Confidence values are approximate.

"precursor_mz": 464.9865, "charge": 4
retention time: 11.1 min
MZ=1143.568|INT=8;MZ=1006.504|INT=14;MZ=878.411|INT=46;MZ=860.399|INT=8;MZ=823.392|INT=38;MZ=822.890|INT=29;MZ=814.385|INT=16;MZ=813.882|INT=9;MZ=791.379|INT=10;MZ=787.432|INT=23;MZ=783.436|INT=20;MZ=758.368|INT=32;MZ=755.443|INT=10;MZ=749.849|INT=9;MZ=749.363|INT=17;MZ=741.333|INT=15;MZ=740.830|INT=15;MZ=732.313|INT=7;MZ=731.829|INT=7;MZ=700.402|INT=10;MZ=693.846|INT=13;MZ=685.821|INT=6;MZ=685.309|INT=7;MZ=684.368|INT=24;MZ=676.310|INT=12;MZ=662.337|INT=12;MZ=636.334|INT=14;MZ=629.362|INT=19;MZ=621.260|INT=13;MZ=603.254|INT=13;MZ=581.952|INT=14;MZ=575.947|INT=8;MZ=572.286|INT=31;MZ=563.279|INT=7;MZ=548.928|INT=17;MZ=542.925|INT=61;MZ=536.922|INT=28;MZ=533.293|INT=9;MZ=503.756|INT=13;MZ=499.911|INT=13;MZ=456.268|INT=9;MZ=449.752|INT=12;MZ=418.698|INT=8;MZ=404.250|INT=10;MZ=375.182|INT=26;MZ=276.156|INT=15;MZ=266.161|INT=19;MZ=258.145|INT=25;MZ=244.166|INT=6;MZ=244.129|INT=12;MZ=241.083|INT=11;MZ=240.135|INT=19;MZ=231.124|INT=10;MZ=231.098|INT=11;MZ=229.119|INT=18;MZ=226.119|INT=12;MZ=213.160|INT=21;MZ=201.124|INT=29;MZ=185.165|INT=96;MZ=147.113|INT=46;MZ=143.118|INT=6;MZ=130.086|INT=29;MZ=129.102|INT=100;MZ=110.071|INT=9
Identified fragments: 147.113 -> y1 +K, 276.156 -> y2 +E, 404.250 -> y3 +K, 533.293 -> y4 +E, 662.337 -> y5 +E, 791.379 -> y6 +E, 878.411 -> y7 +S, 1006.504 -> y8 +K, 503.756 -> y8^2, 1143.568 -> y9 +H, 572.286 -> y9^2, 636.334 -> y10^2 +K, 693.846 -> y11^2 +D, 758.368 -> y12^2 +E, 822.890 -> y13^2 +E, 548.928 -> y13^3, 581.952 -> y14^3 +V, 213.160 -> b2 +LV, 129.102 -> y1-H2O, 130.086 -> y1-NH3, 258.145 -> y2-H2O, 860.399 -> y7-H2O, 563.279 -> y9-H2O^2, 749.363 -> y12-H2O^2, 749.849 -> y12-NH3^2, 813.882 -> y13-H2O^2, 185.165 -> a2, 201.124 -> internal VE-CO, 229.119 -> internal VE, 244.129 -> internal DK, 266.161 -> internal KH, 110.071 -> imm H, 814.385 -> y13-H2O^2+i, 823.392 -> y13^2+i
Best candidate: LVEEDKHKSEEEKEK [confident]
Monoisotopic mass: 1855.9163 Da
Error: +0.3 ppm
Bonds covered: 14 of 14
Protein: GTPase IMAP family member 7 (GIMAP7, Q8NHV1)
Protein positions: 234-248
Organism: Homo sapiens
Observed mass: 1855.917 Da
Order not fixed by the main ion series: none

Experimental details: Species: Homo sapiens. Sample details: clinical group: histologically normal; time: adult; material: natural killer cells; extract: SDS-PAGE gel protein fractionation; method: gel fractionation, LTQ Orbitrap Elite; fraction: 18. Proteins were proteolysed with trypsin. MS2 fragmentation method: HCD.